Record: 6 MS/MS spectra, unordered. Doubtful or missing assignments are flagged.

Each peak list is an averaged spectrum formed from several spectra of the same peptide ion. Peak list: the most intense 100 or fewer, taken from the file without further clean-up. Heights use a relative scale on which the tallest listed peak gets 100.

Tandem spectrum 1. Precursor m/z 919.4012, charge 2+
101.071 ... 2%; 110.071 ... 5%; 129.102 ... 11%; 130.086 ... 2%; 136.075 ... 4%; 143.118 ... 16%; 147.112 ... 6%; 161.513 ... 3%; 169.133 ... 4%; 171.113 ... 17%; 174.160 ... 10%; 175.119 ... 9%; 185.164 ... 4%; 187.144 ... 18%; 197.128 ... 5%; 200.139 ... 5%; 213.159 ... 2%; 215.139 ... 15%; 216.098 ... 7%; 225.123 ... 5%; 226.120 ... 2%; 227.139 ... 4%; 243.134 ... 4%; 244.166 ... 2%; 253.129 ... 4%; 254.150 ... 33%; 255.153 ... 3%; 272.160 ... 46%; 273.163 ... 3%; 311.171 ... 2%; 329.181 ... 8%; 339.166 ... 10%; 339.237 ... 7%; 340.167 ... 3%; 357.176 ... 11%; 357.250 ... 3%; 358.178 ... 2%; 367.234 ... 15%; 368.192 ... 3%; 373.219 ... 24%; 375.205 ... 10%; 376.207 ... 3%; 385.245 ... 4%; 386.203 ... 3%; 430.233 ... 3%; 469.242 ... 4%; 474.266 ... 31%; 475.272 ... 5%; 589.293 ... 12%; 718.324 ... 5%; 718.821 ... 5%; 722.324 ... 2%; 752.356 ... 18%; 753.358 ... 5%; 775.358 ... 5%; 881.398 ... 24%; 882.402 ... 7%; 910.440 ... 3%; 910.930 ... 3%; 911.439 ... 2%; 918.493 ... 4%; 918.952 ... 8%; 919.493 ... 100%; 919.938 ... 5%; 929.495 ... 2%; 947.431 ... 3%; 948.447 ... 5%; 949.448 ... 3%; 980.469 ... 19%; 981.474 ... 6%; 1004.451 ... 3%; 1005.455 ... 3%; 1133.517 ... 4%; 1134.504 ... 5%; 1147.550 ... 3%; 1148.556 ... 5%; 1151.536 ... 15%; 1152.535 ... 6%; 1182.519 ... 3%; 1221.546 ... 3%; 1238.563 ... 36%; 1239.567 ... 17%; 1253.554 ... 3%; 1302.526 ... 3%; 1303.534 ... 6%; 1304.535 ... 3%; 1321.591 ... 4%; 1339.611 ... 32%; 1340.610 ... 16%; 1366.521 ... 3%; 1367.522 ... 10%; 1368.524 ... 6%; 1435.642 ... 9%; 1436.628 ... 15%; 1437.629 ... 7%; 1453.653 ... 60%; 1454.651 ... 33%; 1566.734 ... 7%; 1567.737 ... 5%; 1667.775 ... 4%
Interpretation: ELNICTGCGPGAM[Oxidation]EAPMK
Certainty: probable
Mods: oxidation on M13
Theoretical neutral mass: 1836.7878 Da
Protein: Pyrimidine/purine nucleotide 5'-monophosphate nucleosidase (ppnN, P0ADR8)
Position in protein: 178-195
Peak assignments: {"129.102": "y1-H2O", "130.086": "y1-NH3", "147.112": "y1", "215.139": "a2", "225.123": "b2-H2O", "243.134": "b2", "329.181": "a3", "339.166": "b3-H2O", "340.167": "b3-H2O M+1", "357.176": "b3", "358.178": "b3 M+1", "375.205": "y3", "376.207": "y3 M+1", "722.324": "y6", "947.431": "y9", "1004.451": "y10", "1005.455": "y10 M+1", "1304.535": "y14-CH4SO"}

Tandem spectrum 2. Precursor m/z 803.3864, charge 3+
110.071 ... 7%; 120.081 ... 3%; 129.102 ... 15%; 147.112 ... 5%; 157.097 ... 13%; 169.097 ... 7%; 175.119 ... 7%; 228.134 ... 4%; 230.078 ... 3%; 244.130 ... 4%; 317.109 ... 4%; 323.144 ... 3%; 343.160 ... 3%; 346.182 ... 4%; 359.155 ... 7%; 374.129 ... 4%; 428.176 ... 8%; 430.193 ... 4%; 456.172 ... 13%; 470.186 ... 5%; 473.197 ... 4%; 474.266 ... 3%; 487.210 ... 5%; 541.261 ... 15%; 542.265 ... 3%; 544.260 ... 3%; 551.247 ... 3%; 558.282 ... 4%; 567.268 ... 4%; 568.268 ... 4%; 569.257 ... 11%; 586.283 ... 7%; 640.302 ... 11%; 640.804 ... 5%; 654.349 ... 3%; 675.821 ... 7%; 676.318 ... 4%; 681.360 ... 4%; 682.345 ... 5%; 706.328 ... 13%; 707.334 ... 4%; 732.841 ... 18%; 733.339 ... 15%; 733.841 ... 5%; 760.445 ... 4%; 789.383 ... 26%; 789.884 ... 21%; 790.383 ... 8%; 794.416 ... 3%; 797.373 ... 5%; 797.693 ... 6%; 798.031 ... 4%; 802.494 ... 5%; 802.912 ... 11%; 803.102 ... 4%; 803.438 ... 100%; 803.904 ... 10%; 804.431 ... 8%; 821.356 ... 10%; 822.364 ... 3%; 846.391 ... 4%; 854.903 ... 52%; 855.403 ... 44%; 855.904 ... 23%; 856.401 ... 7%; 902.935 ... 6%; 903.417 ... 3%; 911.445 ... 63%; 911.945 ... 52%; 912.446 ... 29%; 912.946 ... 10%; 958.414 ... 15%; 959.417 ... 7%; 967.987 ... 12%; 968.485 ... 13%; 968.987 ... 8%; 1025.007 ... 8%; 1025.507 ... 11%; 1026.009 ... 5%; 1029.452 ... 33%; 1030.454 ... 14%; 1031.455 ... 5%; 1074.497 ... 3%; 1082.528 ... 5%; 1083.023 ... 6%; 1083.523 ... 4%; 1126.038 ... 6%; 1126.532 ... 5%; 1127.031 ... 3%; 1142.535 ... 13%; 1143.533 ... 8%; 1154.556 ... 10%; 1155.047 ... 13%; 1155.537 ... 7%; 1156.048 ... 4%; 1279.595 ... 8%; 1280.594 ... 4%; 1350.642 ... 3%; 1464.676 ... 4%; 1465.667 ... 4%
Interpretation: VGSDN[Deamidated]LLMINAHIAHDC[Carbamidomethyl]TVGNR
Certainty: secure
Mods: deamidation on N5 and carbamidomethylation on C17
Theoretical neutral mass: 2407.1373 Da
Protein: Acyl-[acyl-carrier-protein]--UDP-N-acetylglucosamine O-acyltransferase (lpxA, P0A722)
Position in protein: 111-132
Peak assignments: {"110.071": "H immonium", "129.102": "a2", "157.097": "b2", "175.119": "y1", "228.134": "IN internal", "244.130": "b3", "323.144": "NAH internal", "346.182": "y3", "359.155": "b4", "456.172": "b5-H2O", "569.257": "b6-H2O", "640.302": "y11(2+)", "640.804": "y11(2+) M+1", "675.821": "y12(2+)", "676.318": "y12(2+) M+1", "682.345": "b7-H2O", "706.328": "y6", "707.334": "y6 M+1", "732.841": "y13(2+)", "733.339": "y13(2+) M+1", "733.841": "y13(2+) M+2", "789.383": "y14(2+)", "789.884": "y14(2+) M+1", "790.383": "y14(2+) M+2", "821.356": "y7", "822.364": "y7 M+1", "846.391": "y15-NH3(2+)", "854.903": "y15(2+)", "855.403": "y15(2+) M+1", "855.904": "y15(2+) M+2", "856.401": "y15(2+) M+3", "902.935": "y16-NH3(2+)", "911.445": "y16(2+)", "911.945": "y16(2+) M+1", "912.446": "y16(2+) M+2", "912.946": "y16(2+) M+3", "958.414": "y8", "959.417": "y8 M+1", "967.987": "y17(2+)", "968.485": "y17(2+) M+1", "968.987": "y17(2+) M+2", "1029.452": "y9", "1030.454": "y9 M+1", "1031.455": "y9 M+2", "1074.497": "y19-NH3(2+)", "1142.535": "y10", "1143.533": "y10 M+1", "1279.595": "y11", "1280.594": "y11 M+1", "1350.642": "y12", "1464.676": "y13", "1465.667": "y13 M+1"}

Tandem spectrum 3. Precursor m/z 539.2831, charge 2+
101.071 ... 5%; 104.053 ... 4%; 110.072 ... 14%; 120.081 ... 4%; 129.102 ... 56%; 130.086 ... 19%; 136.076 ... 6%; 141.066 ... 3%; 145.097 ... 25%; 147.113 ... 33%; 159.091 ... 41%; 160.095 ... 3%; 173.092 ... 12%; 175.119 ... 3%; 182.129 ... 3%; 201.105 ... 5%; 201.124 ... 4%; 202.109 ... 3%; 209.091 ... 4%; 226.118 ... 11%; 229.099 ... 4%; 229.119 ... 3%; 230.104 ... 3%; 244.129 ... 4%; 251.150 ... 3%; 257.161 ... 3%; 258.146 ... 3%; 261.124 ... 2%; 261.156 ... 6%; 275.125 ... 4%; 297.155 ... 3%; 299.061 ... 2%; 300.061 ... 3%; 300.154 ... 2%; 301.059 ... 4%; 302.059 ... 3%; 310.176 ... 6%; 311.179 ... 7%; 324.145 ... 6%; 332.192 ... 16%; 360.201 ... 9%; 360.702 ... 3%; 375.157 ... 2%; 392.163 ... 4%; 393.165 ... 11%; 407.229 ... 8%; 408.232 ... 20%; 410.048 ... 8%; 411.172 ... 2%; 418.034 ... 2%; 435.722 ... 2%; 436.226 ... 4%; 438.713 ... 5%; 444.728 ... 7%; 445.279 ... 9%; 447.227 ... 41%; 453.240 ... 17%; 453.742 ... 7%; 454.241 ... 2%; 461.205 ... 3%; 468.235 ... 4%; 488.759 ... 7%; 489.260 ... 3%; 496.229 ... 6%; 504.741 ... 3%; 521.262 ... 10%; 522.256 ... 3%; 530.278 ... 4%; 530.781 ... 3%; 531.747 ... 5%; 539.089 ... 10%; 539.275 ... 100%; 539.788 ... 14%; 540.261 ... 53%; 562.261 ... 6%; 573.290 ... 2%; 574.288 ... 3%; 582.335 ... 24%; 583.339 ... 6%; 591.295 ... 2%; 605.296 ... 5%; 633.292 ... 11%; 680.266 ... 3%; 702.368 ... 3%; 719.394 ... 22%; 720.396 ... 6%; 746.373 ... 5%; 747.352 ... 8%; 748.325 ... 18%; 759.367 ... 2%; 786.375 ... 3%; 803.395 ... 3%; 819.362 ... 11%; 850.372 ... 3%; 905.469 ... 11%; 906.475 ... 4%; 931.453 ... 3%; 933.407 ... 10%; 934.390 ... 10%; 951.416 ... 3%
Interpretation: TAWHHLGQK
Certainty: secure
Mods: none
Theoretical neutral mass: 1076.5516 Da
Peak assignments: {"101.071": "Q immonium", "110.072": "H immonium", "129.102": "y1-H2O", "130.086": "y1-NH3", "145.097": "a2", "147.113": "y1", "159.091": "W immonium", "160.095": "W immonium M+1", "173.092": "b2", "251.150": "HL internal", "257.161": "y2-H2O", "258.146": "y2-NH3", "275.125": "HH internal", "324.145": "WH internal", "332.192": "y3", "360.201": "y6(2+)", "360.702": "y6(2+) M+1", "436.226": "HLGQ internal", "444.728": "y7-NH3(2+)", "445.279": "y4", "453.240": "y7(2+)", "453.742": "y7(2+) M+1", "454.241": "y7(2+) M+2", "461.205": "WHH internal", "468.235": "a4", "488.759": "y8(2+)", "489.260": "y8(2+) M+1", "496.229": "b4", "530.278": "prec-H2O(2+)", "530.781": "prec-H2O(2+) M+1", "539.275": "prec(2+)", "574.288": "WHHL internal", "582.335": "y5", "583.339": "y5 M+1", "605.296": "a5", "633.292": "b5", "702.368": "y6-NH3", "719.394": "y6", "720.396": "y6 M+1", "746.373": "b6", "803.395": "b7", "905.469": "y7", "906.475": "y7 M+1", "931.453": "b8"}

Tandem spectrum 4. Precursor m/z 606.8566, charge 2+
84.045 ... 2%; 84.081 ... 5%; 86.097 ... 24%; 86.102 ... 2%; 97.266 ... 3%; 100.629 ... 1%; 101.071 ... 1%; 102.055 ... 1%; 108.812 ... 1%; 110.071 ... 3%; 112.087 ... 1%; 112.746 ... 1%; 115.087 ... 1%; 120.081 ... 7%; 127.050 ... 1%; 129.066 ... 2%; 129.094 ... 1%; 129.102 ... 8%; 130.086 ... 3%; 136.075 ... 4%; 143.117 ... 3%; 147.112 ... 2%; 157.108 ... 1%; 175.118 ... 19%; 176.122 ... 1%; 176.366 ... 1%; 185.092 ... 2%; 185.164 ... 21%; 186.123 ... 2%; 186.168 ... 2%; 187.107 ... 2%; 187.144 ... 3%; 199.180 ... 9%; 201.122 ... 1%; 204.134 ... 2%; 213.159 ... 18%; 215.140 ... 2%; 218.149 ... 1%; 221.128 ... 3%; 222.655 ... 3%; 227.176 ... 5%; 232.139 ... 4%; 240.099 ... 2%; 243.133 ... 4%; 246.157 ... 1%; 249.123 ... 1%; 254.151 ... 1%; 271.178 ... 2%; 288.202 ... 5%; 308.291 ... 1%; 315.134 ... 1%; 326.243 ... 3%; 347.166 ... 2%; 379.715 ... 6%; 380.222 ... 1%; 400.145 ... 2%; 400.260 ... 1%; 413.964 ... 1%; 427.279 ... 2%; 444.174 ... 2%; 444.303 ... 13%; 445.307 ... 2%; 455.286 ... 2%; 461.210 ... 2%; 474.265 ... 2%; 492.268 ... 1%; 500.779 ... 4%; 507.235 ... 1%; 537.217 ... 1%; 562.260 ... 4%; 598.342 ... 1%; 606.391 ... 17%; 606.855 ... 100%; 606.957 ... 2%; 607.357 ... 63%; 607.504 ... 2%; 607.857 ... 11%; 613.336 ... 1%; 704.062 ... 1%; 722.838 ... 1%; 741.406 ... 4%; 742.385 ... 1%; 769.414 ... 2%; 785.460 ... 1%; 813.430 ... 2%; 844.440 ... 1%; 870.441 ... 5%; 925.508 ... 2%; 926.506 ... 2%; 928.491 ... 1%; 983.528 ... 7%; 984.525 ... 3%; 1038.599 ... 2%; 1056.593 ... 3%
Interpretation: VIIEQADRLR
Certainty: secure
Mods: none
Theoretical neutral mass: 1211.6986 Da
Protein: Sensory histidine kinase/phosphatase NtrB (glnL, P0AFB5)
Position in protein: 170-179
Peak assignments: {"84.045": "E-H2O immonium", "86.097": "L/I immonium", "101.071": "Q immonium", "102.055": "E immonium", "112.087": "R-NH3 immonium", "157.108": "y1-H2O", "175.118": "y1", "176.122": "y1 M+1", "185.164": "a2", "186.168": "a2 M+1", "199.180": "II-CO internal", "213.159": "b2", "215.140": "IE-CO internal", "227.176": "II internal", "243.133": "IE internal", "271.178": "y2-NH3", "288.202": "y2", "315.134": "QAD internal", "326.243": "b3", "379.715": "y6(2+)", "380.222": "y6(2+) M+1", "427.279": "y3-NH3", "444.174": "EQAD internal", "444.303": "y3", "445.307": "y3 M+1", "455.286": "b4", "492.268": "y8-NH3(2+)", "500.779": "y8(2+)", "598.342": "prec-NH3(2+)", "606.855": "prec(2+)", "607.357": "prec(2+) M+1", "607.857": "prec(2+) M+2", "613.336": "y5-NH3", "741.406": "a7", "769.414": "b7", "870.441": "y7-NH3", "925.508": "b8", "926.506": "b8 M+1", "983.528": "y8-NH3", "984.525": "y8-NH3 M+1", "1038.599": "b9"}

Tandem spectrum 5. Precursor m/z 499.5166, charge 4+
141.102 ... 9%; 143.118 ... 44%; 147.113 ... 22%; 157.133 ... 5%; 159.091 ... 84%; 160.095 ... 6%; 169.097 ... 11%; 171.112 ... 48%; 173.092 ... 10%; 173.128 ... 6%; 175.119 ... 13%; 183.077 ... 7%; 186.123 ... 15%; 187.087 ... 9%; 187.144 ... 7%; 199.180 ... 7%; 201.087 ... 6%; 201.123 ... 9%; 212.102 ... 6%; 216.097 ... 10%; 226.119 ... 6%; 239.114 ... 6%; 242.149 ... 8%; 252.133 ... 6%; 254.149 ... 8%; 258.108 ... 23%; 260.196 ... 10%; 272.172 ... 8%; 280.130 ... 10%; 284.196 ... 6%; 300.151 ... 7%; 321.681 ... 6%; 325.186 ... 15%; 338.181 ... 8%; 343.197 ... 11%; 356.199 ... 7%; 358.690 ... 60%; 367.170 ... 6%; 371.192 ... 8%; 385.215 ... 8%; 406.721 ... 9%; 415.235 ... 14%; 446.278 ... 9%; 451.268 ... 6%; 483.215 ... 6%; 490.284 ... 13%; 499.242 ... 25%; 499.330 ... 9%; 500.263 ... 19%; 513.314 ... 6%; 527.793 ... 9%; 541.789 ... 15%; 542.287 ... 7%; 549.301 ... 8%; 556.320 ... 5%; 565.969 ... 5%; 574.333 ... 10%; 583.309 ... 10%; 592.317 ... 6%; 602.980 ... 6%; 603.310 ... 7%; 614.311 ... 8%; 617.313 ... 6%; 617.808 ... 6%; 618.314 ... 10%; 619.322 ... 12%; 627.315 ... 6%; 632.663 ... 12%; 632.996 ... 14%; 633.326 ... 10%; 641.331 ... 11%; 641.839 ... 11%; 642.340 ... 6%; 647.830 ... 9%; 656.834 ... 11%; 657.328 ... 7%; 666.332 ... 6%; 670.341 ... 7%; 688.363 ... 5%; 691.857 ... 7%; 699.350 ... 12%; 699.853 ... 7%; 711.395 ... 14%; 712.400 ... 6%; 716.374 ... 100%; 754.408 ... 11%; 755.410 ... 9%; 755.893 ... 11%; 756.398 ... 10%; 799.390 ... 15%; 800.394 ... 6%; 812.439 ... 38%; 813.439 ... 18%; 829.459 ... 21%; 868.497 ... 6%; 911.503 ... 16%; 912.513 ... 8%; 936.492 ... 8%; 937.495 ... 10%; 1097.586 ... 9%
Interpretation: VAEK[Carbamidomethyl]IDGQWVTHQWLK
Certainty: favoured
Other candidates: VAE[Carbamidomethyl]KIDGQWVTHQWLK (outside chance)
These differ only in where the modification sits.
Protein: 2,3,4,5-tetrahydropyridine-2,6-dicarboxylate N-succinyltransferase (dapD, P0A9D8)
Position in protein: 45-60
Peak assignments (first sequence): {"143.118": "a2", "147.113": "y1", "159.091": "W immonium", "160.095": "W immonium M+1", "171.112": "b2", "260.196": "y2", "300.151": "b3", "338.181": "VTH internal", "356.199": "y5(2+)", "367.170": "THQ internal", "406.721": "y6(2+)", "446.278": "y3", "549.301": "y8(2+)", "556.320": "y4-H2O", "565.969": "y13(3+)", "574.333": "y4", "583.309": "b10-H2O(2+)", "632.663": "y15(3+)", "632.996": "y15(3+) M+1", "633.326": "y15(3+) M+2", "641.839": "y10(2+)", "642.340": "y10(2+) M+1", "699.350": "y11(2+)", "699.853": "y11(2+) M+1", "711.395": "y5", "712.400": "y5 M+1", "755.893": "y12(2+)", "756.398": "y12(2+) M+1", "812.439": "y6", "813.439": "y6 M+1", "911.503": "y7", "912.513": "y7 M+1", "1097.586": "y8"}

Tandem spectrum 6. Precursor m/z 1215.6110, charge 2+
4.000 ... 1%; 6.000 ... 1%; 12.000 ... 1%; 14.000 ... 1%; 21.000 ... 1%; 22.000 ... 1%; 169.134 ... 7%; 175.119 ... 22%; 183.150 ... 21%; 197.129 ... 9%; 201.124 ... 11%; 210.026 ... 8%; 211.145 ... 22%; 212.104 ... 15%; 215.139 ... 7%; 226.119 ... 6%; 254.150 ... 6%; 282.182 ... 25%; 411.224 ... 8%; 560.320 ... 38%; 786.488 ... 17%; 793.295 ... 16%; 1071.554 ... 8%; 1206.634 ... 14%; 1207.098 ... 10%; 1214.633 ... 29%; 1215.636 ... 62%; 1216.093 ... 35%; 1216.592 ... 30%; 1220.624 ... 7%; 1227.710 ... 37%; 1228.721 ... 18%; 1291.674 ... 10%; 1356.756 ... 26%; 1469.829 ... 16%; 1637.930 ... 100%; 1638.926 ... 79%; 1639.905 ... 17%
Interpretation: GFS[Formyl]GEDATPALEGADVVLISAGVAR
Certainty: uncertain
Other candidates: GFSGEDAT[Formyl]PALEGADVVLISAGVAR (outside chance); [Formyl]-GFSGEDATPALEGADVVLISAGVAR (outside chance)
These differ only in where the modification sits.
Protein: Malate dehydrogenase (mdh, P61889)
Position in protein: 57-81
Peak assignments (first sequence): {"175.119": "y1", "201.124": "IS internal", "282.182": "PAL internal", "411.224": "PALE internal", "560.320": "y6", "786.488": "y8", "793.295": "b8", "1207.098": "prec-NH3(2+)", "1227.710": "y13", "1228.721": "y13 M+1", "1356.756": "y14", "1469.829": "y15", "1637.930": "y17", "1638.926": "y17 M+1", "1639.905": "y17 M+2"}

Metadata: Organism of origin: Escherichia coli. Fragmentation = HCD.